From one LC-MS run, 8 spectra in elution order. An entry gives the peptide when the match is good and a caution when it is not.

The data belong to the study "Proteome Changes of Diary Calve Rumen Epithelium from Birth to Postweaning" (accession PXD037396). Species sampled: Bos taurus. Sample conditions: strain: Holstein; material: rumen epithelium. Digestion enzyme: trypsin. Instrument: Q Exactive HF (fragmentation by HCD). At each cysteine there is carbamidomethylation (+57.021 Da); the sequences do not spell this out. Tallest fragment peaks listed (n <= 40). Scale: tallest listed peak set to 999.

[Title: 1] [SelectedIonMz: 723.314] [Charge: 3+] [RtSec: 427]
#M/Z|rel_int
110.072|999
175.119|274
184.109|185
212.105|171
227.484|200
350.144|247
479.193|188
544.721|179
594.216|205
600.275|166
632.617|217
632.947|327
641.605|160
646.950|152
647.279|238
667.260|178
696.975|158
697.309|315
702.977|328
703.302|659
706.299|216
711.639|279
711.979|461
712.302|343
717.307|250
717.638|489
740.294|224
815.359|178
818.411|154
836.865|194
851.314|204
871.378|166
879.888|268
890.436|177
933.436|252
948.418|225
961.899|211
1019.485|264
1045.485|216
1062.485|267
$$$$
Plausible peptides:
* QTHEDEQTHEDEQTR(cit)QR, probability 35%
Peak assignments:
175.119	y1+
818.411	y6+
933.436	y7+
1062.485	y8+
600.275	y9++
836.865	y13++
646.950	y15+++
740.294	b6+
212.105	b2-H2O+
350.144	b3-NH3+
479.193	b4-NH3+
594.216	b5-NH3+
851.314	b7-NH3+
544.721	b9-H2O++
717.307	prec-H2O+++
717.638	prec-NH3+++
110.072	imm. H
647.279	y15+++ isotope

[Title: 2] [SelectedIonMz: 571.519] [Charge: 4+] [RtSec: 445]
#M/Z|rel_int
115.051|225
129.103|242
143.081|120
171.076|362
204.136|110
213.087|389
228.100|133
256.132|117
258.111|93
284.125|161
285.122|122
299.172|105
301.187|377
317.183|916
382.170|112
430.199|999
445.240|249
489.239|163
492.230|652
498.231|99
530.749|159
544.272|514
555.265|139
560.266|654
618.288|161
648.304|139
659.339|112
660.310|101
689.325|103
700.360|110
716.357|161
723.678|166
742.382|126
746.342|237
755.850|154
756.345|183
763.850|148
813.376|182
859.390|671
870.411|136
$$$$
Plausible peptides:
* GGP(ox)GGP(ox)GPKGDKGEP(ox)GSSGVDGAP(ox)GK, probability 35%
Peak assignments:
204.136	y2+
317.183	y3+
445.240	y5+
560.266	y6+
659.339	y7+
716.357	y8+
530.749	y12++
723.678	y24+++
115.051	b2+
228.100	b3+
285.122	b4+
129.103	y1-H2O+
299.172	y3-H2O+
258.111	internal-P(ox)GS

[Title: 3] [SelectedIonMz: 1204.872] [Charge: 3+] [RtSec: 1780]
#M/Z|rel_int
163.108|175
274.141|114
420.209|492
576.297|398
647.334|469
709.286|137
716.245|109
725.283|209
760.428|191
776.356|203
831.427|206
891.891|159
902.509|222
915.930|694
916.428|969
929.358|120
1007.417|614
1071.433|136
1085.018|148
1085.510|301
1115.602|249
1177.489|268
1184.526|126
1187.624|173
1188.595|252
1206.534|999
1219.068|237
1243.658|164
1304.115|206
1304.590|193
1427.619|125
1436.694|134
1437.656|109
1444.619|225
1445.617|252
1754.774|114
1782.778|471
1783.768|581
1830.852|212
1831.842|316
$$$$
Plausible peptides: unidentified

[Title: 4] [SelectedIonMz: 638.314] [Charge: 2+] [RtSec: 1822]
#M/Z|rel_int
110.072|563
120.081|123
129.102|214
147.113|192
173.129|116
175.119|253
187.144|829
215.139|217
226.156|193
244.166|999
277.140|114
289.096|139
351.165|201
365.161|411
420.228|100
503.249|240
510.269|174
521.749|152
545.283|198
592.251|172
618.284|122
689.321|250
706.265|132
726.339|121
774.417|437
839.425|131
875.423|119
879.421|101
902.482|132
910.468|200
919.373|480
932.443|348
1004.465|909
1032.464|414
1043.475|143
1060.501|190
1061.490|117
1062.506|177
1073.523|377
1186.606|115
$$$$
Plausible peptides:
* GEGPEVDVNLPK with a sodium ion in place of a proton (+21.982 Da); the site is not settled, probability 40%
Peak assignments:
147.113	y1+
244.166	y2+
545.283	y10++
706.265	b7+
919.373	b9+
1032.464	b10+
129.102	y1-H2O+
226.156	y2-H2O+
1004.465	a10+

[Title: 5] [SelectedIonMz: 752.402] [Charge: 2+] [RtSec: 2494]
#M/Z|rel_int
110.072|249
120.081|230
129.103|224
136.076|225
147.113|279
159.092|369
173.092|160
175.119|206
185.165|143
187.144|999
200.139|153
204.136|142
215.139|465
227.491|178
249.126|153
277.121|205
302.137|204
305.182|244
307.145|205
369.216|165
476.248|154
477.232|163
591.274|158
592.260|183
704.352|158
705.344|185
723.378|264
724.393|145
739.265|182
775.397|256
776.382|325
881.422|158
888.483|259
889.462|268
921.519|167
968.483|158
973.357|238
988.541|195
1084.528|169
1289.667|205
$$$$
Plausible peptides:
* TITAEVLAIDGN(deam)TGK, probability 95%
Molecular formula: C64H110N16O25 | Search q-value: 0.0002 | From protein: Desmoglein 3 (DSG3, E1BM91)
Peak assignments:
147.113	y1+
204.136	y2+
305.182	y3+
477.232	y5+
592.260	y6+
705.344	y7+
776.382	y8+
889.462	y9+
988.541	y10+
1289.667	y13+
215.139	b2+
129.103	y1-H2O+
369.216	b4-H2O+
187.144	a2+
173.092	internal-TA
302.137	internal-TAE

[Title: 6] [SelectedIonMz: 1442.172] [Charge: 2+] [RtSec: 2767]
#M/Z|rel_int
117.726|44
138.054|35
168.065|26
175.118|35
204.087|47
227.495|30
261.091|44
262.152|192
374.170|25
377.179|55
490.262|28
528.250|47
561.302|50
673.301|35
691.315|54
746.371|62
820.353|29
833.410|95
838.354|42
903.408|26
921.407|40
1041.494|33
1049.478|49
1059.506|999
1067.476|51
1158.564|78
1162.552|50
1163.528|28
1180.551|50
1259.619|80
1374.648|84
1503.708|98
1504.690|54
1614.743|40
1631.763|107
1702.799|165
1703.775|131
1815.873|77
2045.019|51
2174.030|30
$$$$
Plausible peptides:
* EMLATYETQLAQEDTVPESGQALDSR as its M+1 isotope, probability 99%
Molecular formula: C120H192N32O48S | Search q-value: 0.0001 | From protein: Periplakin (PPL, F1N2K8)
Peak assignments:
175.118	y1+
262.152	y2+
377.179	y3+
490.262	y4+
561.302	y5+
746.371	y7+
833.410	y8+
1059.506	y10+
1158.564	y11+
1259.619	y12+
1374.648	y13+
1503.708	y14+
1631.763	y15+
1702.799	y16+
1815.873	y17+
2045.019	y19+
2174.030	y20+
261.091	b2+
374.170	b3+
838.354	b7+
1067.476	b9+
1180.551	b10+
1041.494	y10-H2O+
1614.743	y15-NH3+
528.250	b5-H2O+
691.315	b6-H2O+
820.353	b7-H2O+
921.407	b8-H2O+
1049.478	b9-H2O+
1162.552	b10-H2O+
1163.528	b10-NH3+

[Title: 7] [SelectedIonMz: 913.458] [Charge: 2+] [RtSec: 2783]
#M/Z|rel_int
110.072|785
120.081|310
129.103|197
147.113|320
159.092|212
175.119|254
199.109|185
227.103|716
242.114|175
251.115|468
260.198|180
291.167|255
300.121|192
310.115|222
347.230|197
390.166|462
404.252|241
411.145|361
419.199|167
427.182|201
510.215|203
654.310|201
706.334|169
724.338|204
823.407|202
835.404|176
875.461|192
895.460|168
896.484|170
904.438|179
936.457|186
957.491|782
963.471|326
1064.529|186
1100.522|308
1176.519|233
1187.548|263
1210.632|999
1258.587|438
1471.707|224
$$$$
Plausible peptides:
* GPSLNVASPESDFGVSLK with a sodium ion in place of a proton (+21.982 Da) (unlocalised), probability 90%
From protein: AHNAK nucleoprotein (AHNAK, A0A3Q1NE82)
Peak assignments:
147.113	y1+
260.198	y2+
347.230	y3+
1100.522	y10+
1187.548	y11+
1258.587	y12+
1471.707	y14+
242.114	b3+
1176.519	b12+
129.103	y1-H2O+
120.081	imm. F

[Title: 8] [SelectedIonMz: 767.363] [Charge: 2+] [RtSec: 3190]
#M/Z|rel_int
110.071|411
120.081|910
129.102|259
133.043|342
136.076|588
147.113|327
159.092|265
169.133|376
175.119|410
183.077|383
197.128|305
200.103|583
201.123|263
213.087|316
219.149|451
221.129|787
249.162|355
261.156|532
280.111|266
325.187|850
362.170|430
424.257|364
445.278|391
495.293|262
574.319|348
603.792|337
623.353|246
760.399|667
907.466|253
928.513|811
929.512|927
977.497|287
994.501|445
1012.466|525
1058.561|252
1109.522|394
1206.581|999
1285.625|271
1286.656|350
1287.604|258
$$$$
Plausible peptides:
* TFCFESLEMQLK as its M+1 isotope, probability 55%
Peak assignments:
147.113	y1+
977.497	y8+
129.102	y1-H2O+
221.129	a2+
120.081	imm. F
133.043	imm. C(cam)